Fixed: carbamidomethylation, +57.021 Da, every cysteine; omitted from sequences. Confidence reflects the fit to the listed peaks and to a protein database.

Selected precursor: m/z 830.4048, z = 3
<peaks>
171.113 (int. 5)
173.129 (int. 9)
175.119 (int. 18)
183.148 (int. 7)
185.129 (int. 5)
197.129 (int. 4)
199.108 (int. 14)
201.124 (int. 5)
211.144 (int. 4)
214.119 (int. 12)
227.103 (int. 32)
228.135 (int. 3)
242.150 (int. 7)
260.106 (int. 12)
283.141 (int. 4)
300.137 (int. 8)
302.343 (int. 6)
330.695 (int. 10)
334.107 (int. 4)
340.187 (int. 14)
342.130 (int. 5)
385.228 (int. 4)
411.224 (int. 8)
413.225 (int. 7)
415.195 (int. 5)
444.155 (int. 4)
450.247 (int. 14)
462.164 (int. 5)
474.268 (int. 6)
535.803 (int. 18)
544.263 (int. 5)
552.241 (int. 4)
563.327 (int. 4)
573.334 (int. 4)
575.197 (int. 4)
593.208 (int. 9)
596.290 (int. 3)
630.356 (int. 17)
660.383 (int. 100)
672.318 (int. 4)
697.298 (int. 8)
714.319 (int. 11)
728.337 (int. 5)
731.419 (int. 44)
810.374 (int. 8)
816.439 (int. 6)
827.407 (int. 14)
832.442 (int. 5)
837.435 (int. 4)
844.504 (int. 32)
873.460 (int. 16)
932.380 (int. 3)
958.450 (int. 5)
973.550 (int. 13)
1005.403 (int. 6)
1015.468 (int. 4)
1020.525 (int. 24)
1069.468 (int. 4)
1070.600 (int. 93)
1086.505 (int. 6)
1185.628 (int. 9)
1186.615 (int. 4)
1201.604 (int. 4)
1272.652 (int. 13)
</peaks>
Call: VNSNPMAIMGAMSDPELAPIFQR 99%
Mods: none
Theoretical neutral mass: 2488.1913 Da
Precursor error: +0.5 ppm
Bond coverage: 17 of 22
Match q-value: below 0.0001
What each peak is: 175.12 y1, 183.15 internal-PI-CO, 185.13 internal-AI, 199.11 internal-PE-CO, 211.14 internal-PI, 214.12 b2, 227.10 internal-PE, 260.11 internal-MGA, 283.14 b3-H2O, 300.14 internal-PMA, 330.70 y5++, 334.11 internal-MSD, 340.19 internal-PEL, 342.13 internal-DPE, 411.22 internal-PELA, 413.23 internal-PMAI, 415.20 b4, 450.25 y3, 535.80 y9++, 544.26 internal-PMAIM, 563.33 y4, 660.38 y5, 697.30 b7-NH3, 714.32 b7, 731.42 y6, 810.37 b8-NH3, 827.41 b8, 844.50 y7, 958.45 b9, 973.55 y8, 1015.47 b10, 1070.60 y9, 1086.51 b11, 1185.63 y10, 1272.65 y11

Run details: Biological source: Giardia duodenalis assemblage B. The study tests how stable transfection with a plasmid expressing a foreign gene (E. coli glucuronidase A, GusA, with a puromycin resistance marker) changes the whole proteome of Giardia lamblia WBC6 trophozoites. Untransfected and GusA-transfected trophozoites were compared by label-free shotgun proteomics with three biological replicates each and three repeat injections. Recorded for this sample: strain: WBC6; material: trophozoites; genotype: wild type (untransfected); medium: modified TYI-S-33. Proteins were cut into peptides with trypsin. Spectra were acquired by HCD fragmentation; the instrument was Q Exactive HF.